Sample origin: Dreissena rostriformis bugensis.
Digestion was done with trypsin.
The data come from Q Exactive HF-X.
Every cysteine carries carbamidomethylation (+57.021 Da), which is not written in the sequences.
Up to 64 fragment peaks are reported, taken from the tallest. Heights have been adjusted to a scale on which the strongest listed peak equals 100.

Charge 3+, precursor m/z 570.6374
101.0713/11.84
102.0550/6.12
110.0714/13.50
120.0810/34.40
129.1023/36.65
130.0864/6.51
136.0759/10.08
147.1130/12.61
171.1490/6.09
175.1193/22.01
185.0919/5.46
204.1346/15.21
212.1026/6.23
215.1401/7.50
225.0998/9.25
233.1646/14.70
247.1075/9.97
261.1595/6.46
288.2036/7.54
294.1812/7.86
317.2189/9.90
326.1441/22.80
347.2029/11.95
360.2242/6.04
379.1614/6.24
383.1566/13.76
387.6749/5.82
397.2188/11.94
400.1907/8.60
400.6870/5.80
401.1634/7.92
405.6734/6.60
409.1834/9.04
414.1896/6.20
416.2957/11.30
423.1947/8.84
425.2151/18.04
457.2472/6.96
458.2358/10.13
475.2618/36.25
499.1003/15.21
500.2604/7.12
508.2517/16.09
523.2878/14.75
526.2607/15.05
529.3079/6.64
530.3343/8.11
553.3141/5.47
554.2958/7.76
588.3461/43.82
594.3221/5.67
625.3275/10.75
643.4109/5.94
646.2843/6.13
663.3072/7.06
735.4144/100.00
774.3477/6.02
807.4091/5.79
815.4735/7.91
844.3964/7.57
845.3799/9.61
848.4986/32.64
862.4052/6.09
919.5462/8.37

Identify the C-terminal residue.
R, arginine.

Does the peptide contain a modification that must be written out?
No modification to report.

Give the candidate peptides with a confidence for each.
1) QYKENQAIFLQTAR, very high

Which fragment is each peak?
735.4144 is y6 | 588.3461 is y5 | 475.2618 is y4 | 120.0810 is F immonium | 848.4986 is y7 | 175.1193 is y1 | 233.1646 is internal IF-CO | 347.2029 is y3 | 101.0713 is a1 | 458.2358 is y4-NH3 | 136.0759 is Y immonium | 845.3799 is b7-NH3 | 423.1947 is b7-NH3^2 | 844.3964 is b7-H2O | 663.3072 is b5 | 457.2472 is y4-H2O | 261.1595 is internal IF | 646.2843 is b5-NH3 | 102.0550 is E immonium | 862.4052 is b7 | 774.3477 is b6-NH3 | 387.6749 is b6-NH3^2
Probably co-isolated: SHTTVVADSGDINVIGK, charge 3, m/z 571.63; its peaks: 147.1130 is y1 | 204.1346 is y2 | 225.0998 is b2 | 317.2189 is y3 | 326.1441 is b3 | 526.2607 is b5 | 625.3275 is b6 | 643.4109 is y6